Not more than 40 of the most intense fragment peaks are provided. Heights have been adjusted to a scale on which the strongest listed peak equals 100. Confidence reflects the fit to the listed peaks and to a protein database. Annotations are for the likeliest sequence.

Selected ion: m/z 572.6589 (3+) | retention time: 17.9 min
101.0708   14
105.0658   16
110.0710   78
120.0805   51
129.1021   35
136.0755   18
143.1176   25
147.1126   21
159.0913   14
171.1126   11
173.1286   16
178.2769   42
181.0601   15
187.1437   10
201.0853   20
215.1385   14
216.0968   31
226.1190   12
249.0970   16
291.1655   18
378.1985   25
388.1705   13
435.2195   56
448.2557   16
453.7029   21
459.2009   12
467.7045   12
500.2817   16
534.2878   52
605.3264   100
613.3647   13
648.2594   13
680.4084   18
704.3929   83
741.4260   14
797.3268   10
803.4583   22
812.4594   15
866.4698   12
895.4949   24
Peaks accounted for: y7 (605.33) | y8 (704.39) | y5 (435.22) | y6 (534.29) | y1-H2O (129.10) | b2 (216.10) | internal VA-CO (143.12) | y4 (378.20) | b9-H2O (895.49) | y9 (803.46) | y1 (147.11) | y3 (291.17) | b9-H2O++ (448.26) | b5 (500.28) | b8 (812.46) | b7 (741.43) | Q immonium (101.07) | b6 (613.36) | internal VA (171.11)
Peptide: SQGKVLQATVVAVGSGSK 99%
Modifications: none
Elemental formula: C73H130N22O25
Calculated mass: 1714.9577 Da
Precursor error: -1.7 ppm
From protein: 10 kDa heat shock protein, mitochondrial (HSPE1, P61604)
Protein positions: 37-54
Species: Homo sapiens
Measured neutral mass: 1714.955 Da

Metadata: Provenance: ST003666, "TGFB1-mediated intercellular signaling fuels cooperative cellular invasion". Species of origin: Homo sapiens. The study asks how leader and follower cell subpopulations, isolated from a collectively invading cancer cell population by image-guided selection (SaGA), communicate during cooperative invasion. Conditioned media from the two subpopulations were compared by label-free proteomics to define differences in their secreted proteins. Conditioned media from leader and follower cultures; label-free LC-MS/MS proteomics on Orbitrap Fusion Lumos, searched against human UniProtKB/Swiss-Prot. The digest was prepared with trypsin. Data were collected with HCD fragmentation on Thermo Orbitrap Fusion Lumos Tribrid.